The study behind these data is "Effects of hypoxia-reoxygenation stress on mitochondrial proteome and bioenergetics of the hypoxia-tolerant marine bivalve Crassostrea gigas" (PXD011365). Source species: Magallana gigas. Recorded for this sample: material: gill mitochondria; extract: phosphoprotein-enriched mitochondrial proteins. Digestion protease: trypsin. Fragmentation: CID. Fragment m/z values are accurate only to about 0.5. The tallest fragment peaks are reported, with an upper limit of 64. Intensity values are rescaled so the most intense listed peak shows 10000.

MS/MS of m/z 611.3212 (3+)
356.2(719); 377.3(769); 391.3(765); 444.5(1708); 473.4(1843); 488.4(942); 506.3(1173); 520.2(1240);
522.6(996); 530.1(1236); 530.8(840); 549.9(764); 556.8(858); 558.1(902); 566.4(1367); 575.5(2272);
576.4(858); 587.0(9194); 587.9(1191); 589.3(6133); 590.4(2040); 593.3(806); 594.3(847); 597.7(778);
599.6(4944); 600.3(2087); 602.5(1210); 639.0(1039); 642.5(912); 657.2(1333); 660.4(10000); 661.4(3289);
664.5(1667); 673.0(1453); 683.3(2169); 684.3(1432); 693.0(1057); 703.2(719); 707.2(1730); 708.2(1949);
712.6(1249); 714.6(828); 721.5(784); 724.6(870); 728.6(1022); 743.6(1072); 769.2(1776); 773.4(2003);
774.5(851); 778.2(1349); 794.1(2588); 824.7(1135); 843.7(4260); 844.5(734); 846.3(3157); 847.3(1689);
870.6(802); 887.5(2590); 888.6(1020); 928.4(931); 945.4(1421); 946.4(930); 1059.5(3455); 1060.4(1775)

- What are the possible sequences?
  YNLEYYVNLATELVK, 0.99

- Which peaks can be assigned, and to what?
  {"391.3": "b3", "444.5": "y8²⁺", "473.4": "b7²⁺", "488.4": "y4", "520.2": "b4", "575.5": "y10²⁺", "587.0": "b9²⁺", "589.3": "y5", "590.4": "y5 13C", "657.2": "y11²⁺", "660.4": "y6", "661.4": "y6 13C", "673.0": "b11²⁺", "683.3": "b5", "721.5": "y12²⁺", "773.4": "y7", "774.5": "y7 13C", "778.2": "y13²⁺", "794.1": "b13²⁺", "843.7": "b14²⁺", "846.3": "b6", "847.3": "b6 13C", "887.5": "y8", "888.6": "y8 13C", "945.4": "b7", "946.4": "b7 13C", "1059.5": "b8", "1060.4": "b8 13C"}

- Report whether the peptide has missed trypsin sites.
  No.

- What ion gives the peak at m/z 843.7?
  You are looking at b14²⁺ at m/z 843.7, which corresponds to the first 14 residues (YNLEYYVNLATELV), charge 2+.

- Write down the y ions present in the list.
  y4, y5, y6, y7, y8, y10, y11, y12 and y13.

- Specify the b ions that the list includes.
  b3, b4, b5, b6, b7, b8, b9, b11, b13 and b14.